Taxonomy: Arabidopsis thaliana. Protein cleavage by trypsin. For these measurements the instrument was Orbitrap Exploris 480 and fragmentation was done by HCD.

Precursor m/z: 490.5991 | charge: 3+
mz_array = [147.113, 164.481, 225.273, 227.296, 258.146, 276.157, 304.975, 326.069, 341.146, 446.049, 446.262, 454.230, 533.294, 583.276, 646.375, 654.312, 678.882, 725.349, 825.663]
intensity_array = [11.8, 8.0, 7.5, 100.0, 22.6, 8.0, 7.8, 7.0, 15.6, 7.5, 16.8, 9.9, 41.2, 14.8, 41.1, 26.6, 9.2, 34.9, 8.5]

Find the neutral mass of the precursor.
With 1.00728 as the proton mass, (m/z − 1.00728) × 3 = 1468.775 Da.

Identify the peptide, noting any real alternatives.
DPGAIEAAVLSGLEK
How sure: confident

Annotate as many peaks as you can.
y5 = 533.29; y6 = 646.38; b8 = 725.35; b7 = 654.31; y2-H2O = 258.15; y4 = 446.26; b4 = 341.15; b6 = 583.28; y1 = 147.11; b5 = 454.23; y2 = 276.16